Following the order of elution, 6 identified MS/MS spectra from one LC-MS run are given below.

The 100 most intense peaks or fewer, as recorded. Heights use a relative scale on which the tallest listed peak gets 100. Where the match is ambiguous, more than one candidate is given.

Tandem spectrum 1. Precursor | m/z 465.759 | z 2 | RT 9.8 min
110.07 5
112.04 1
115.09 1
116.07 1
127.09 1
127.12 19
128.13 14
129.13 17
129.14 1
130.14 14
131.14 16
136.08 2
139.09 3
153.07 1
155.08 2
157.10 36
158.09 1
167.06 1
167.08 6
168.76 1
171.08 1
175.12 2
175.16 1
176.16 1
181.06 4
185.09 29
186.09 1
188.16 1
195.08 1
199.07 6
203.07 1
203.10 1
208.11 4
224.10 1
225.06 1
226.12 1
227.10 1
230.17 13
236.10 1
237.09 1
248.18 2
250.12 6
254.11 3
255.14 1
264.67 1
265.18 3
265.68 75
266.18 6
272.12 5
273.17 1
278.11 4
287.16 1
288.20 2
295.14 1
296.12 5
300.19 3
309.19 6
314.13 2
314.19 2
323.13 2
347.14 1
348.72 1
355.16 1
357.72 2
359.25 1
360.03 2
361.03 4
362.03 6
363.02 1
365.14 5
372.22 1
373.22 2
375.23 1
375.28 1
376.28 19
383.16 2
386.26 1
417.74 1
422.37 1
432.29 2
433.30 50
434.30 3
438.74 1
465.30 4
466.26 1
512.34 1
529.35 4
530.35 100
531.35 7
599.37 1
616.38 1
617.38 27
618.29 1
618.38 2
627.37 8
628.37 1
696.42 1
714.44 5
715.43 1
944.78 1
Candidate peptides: {"[Acetyl]-SSPSPGK[TMT6plex]": "99%"}
Modified residues: acetylation on the N-terminus and a TMT 6/10/11-plex tag on K7
Elemental formula: C37[13C]4H68N9[15N]O14
Labelled peaks:
* 127.09 = int. PG-CO
* 127.12 = reporter
* 128.13 = reporter
* 129.13 = reporter
* 129.14 = reporter
* 130.14 = reporter
* 131.14 = reporter
* 155.08 = int. PG
* 157.10 = int. SP-CO
* 167.08 = int. SP-H2O
* 185.09 = int. SP
* 186.09 = int. SP+i
* 199.07 = b2-H2O
* 230.17 = tag ion
* 254.11 = int. SPS-H2O
* 272.12 = int. SPS
* 296.12 = b3-H2O
* 300.19 = y4-H2O²⁺
* 309.19 = y4²⁺
* 314.13 = b3
* 348.72 = y5-H2O²⁺
* 357.72 = y5²⁺
* 359.25 = y1-NH3
* 376.28 = y1
* 383.16 = b4-H2O
* 433.30 = y2
* 434.30 = y2+i
* 512.34 = y3-H2O
* 530.35 = y3
* 531.35 = y3+i
* 599.37 = y4-H2O
* 617.38 = y4
* 618.38 = y4+i
* 696.42 = y5-H2O
* 714.44 = y5
* 715.43 = y5+i

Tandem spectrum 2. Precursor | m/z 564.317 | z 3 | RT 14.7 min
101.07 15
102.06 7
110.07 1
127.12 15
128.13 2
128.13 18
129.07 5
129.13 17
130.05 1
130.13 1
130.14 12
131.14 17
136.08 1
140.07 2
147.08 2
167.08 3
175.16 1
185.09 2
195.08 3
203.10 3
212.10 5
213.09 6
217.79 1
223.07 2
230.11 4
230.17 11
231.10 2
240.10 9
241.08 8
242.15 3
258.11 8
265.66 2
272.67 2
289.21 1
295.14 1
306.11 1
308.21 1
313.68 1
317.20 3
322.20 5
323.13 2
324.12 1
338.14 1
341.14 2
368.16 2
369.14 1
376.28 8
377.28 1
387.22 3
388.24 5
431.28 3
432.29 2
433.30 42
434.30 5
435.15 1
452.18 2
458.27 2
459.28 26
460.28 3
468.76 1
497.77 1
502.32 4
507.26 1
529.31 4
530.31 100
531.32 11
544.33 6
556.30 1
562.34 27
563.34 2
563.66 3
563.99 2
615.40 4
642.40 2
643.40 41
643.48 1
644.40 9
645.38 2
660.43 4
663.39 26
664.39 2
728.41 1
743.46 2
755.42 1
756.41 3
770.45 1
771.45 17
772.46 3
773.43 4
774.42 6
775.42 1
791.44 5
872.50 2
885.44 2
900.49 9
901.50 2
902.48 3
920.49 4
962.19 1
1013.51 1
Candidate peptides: {"[TMT6plex]-SAAAIQEQTEGK[TMT6plex]": "99%"}
Modified residues: a TMT 6/10/11-plex tag on the N-terminus and a TMT 6/10/11-plex tag on K12
Elemental formula: C66[13C]8H125N17[15N]2O25
Labelled peaks:
* 101.07 = imm Q
* 102.06 = imm E
* 127.12 = reporter
* 128.13 = reporter
* 128.13 = reporter
* 129.13 = reporter
* 130.13 = reporter
* 130.14 = reporter
* 131.14 = reporter
* 203.10 = int. TE-CO
* 212.10 = int. QT-H2O
* 213.09 = int. TE-H2O
* 230.11 = int. QT
* 230.17 = tag ion
* 231.10 = int. TE
* 240.10 = int. QE-H2O
* 242.15 = int. IQ
* 258.11 = int. QE
* 272.67 = y3-H2O²⁺
* 289.21 = a1
* 317.20 = b1
* 376.28 = y1
* 377.28 = y1+i
* 387.22 = y5-H2O²⁺
* 388.24 = b2
* 431.28 = a3
* 433.30 = y2
* 434.30 = y2+i
* 459.28 = b3
* 460.28 = b3+i
* 502.32 = a4
* 530.31 = b4
* 531.32 = b4+i
* 544.33 = y3-H2O
* 562.34 = y3
* 563.34 = y3+i
* 615.40 = a5
* 643.40 = b5
* 644.40 = b5+i
* 645.38 = y4-H2O
* 663.39 = y4
* 664.39 = y4+i
* 743.46 = a6
* 771.45 = b6
* 772.46 = b6+i
* 774.42 = y5-NH3
* 775.42 = y5-NH3+i
* 791.44 = y5
* 872.50 = a7
* 900.49 = b7
* 901.50 = b7+i
* 902.48 = y6-H2O
* 920.49 = y6

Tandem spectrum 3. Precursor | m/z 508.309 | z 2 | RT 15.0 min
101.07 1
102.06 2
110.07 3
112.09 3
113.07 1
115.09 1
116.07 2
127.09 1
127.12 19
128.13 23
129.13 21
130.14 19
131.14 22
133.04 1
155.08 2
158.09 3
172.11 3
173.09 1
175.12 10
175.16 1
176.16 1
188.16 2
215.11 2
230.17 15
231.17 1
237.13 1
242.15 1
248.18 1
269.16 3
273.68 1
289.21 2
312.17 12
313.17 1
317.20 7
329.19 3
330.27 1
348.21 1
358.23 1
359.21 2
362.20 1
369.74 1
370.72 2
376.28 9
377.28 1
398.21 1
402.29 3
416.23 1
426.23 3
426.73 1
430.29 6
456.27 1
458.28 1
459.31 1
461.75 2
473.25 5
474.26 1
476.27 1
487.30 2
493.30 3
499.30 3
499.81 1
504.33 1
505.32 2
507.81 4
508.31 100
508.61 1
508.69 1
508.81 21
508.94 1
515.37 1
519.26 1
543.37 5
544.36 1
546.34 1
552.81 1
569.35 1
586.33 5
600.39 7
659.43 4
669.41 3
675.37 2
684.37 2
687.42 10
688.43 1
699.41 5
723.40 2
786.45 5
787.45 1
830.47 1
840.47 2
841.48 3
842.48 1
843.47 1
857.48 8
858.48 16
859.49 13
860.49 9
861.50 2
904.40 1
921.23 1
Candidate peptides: {"[TMT6plex]-SIIGSPGR": "90%", "[TMT6plex]-SLLGSPGR": "10%"}
Mass alone cannot separate the I and L versions.
Modified residues: a TMT 6/10/11-plex tag on the N-terminus
Elemental formula: C41[13C]4H79N12[15N]O13
Labelled peaks (best match):
* 112.09 = imm R-NH3
* 127.09 = int. PG-CO
* 127.12 = reporter
* 128.13 = reporter
* 129.13 = reporter
* 130.14 = reporter
* 131.14 = reporter
* 155.08 = int. PG
* 158.09 = y1-NH3
* 175.12 = y1
* 215.11 = y2-NH3
* 230.17 = tag ion
* 231.17 = tag ion+i
* 237.13 = y5²⁺
* 289.21 = a1
* 312.17 = y3-NH3
* 313.17 = y3-NH3+i
* 317.20 = b1
* 329.19 = y3
* 398.21 = y4-H2O
* 402.29 = a2
* 416.23 = y4
* 430.29 = b2
* 473.25 = y5
* 499.30 = parent-H2O²⁺
* 499.81 = parent-H2O²⁺+i
* 508.31 = parent²⁺
* 508.81 = parent²⁺+i
* 515.37 = a3
* 543.37 = b3
* 586.33 = y6
* 600.39 = b4
* 659.43 = a5
* 669.41 = b5-H2O
* 687.42 = b5
* 688.43 = b5+i
* 699.41 = y7

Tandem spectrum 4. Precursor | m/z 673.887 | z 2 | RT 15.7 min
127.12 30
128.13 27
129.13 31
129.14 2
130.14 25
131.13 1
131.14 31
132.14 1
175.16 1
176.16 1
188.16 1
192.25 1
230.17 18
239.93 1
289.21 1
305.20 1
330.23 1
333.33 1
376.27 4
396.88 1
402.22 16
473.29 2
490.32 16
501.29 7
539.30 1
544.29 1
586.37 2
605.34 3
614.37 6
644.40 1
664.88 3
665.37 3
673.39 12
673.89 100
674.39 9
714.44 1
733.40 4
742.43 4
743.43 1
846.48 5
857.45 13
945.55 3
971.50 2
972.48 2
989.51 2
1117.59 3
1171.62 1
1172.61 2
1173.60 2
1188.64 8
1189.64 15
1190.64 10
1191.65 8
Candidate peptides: {"[TMT6plex]-GDVLQDNK[TMT6plex]": "99%"}
Modified residues: a TMT 6/10/11-plex tag on the N-terminus and a TMT 6/10/11-plex tag on K8
Elemental formula: C52[13C]8H101N13[15N]2O19
Labelled peaks:
* 127.12 = reporter
* 128.13 = reporter
* 129.13 = reporter
* 129.14 = reporter
* 130.14 = reporter
* 131.14 = reporter
* 132.14 = reporter+i
* 230.17 = tag ion
* 376.27 = y1
* 402.22 = b2
* 473.29 = a3
* 490.32 = y2
* 501.29 = b3
* 605.34 = y3
* 614.37 = b4
* 664.88 = parent-H2O²⁺
* 665.37 = parent-NH3²⁺
* 673.89 = parent²⁺
* 674.39 = parent²⁺+i
* 733.40 = y4
* 742.43 = b5
* 743.43 = b5+i
* 846.48 = y5
* 857.45 = b6
* 945.55 = y6
* 971.50 = b7

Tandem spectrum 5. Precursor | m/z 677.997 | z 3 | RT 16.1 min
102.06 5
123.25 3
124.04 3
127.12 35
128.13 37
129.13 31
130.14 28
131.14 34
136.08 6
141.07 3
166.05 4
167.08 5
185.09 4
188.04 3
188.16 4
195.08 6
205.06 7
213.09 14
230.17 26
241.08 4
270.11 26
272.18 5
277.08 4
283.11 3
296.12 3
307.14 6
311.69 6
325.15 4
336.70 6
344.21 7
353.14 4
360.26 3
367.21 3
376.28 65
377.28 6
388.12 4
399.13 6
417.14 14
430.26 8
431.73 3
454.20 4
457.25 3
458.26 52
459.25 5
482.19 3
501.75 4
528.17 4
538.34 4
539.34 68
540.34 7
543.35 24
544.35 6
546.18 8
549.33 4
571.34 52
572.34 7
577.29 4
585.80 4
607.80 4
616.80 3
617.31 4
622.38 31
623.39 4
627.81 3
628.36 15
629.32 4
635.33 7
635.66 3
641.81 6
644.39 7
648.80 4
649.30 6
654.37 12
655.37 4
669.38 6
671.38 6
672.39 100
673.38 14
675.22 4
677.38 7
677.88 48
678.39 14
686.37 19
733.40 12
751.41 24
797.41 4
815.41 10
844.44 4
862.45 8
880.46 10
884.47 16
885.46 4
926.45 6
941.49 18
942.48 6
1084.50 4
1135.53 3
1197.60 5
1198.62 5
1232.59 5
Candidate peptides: {"[TMT6plex]-NNITPDGM[Oxidation]EEM[Oxidation]YK[TMT6plex]": "99%"}
Modified residues: a TMT 6/10/11-plex tag on the N-terminus, oxidation on M8, oxidation on M11 and a TMT 6/10/11-plex tag on K13
Elemental formula: C80[13C]8H140N18[15N]2O30S2
Labelled peaks:
* 102.06 = imm E
* 127.12 = reporter
* 128.13 = reporter
* 129.13 = reporter
* 130.14 = reporter
* 131.14 = reporter
* 136.08 = imm Y
* 185.09 = int. PD-CO
* 205.06 = int. GM[Oxidation]
* 213.09 = int. PD
* 230.17 = tag ion
* 270.11 = int. PDG
* 277.08 = int. M[Oxidation]E
* 344.21 = b1
* 376.28 = y1
* 377.28 = y1+i
* 417.14 = int. PDGM[Oxidation]
* 430.26 = a2
* 458.26 = b2
* 459.25 = b2+i
* 539.34 = y2
* 540.34 = y2+i
* 543.35 = a3
* 544.35 = a3+i
* 546.18 = int. PDGM[Oxidation]E
* 571.34 = b3
* 572.34 = b3+i
* 622.38 = y3-CH4SO
* 644.39 = a4
* 654.37 = b4-H2O
* 655.37 = b4-NH3
* 672.39 = b4
* 673.38 = b4+i
* 686.37 = y3
* 751.41 = y4-CH4SO
* 797.41 = y4-H2O
* 815.41 = y4
* 880.46 = y5-CH4SO
* 884.47 = b6
* 926.45 = y5-H2O
* 941.49 = b7

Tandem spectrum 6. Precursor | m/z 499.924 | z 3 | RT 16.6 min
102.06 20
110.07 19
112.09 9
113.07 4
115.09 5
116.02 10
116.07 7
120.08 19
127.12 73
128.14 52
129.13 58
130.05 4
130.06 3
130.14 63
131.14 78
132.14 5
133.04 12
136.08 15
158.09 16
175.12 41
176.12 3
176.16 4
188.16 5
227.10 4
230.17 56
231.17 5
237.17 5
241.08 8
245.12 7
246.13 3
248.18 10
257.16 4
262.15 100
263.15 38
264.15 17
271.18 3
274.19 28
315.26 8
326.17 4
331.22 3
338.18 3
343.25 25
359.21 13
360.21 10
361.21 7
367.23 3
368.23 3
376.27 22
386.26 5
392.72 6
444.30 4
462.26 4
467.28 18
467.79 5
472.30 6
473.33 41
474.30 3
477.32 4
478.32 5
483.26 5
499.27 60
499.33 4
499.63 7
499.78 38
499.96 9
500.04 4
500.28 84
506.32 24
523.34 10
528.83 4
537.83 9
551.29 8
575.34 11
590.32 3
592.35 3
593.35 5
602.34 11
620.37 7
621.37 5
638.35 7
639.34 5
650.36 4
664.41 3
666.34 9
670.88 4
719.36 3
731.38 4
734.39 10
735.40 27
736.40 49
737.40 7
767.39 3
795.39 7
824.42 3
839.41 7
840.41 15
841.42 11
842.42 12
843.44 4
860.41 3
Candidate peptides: {"[TMT6plex]-MTQEEVNVYR": "90%"}
Modified residues: a TMT 6/10/11-plex tag on the N-terminus
Elemental formula: C61[13C]4H105N16[15N]O21S
Labelled peaks:
* 102.06 = imm E
* 112.09 = imm R-NH3
* 127.12 = reporter
* 128.14 = reporter
* 129.13 = reporter
* 130.14 = reporter
* 131.14 = reporter
* 132.14 = reporter+i
* 136.08 = imm Y
* 158.09 = y1-NH3
* 175.12 = y1
* 176.12 = y1+i
* 230.17 = tag ion
* 231.17 = tag ion+i
* 338.18 = y2
* 361.21 = b1
* 462.26 = b2
* 551.29 = y4
* 590.32 = b3
* 650.36 = y5
* 719.36 = b4

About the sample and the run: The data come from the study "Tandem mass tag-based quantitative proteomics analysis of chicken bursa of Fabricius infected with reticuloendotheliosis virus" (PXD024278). The material is from Gallus gallus. Digestion protease: trypsin. Recorded with HCD fragmentation (instrument: Q Exactive Plus).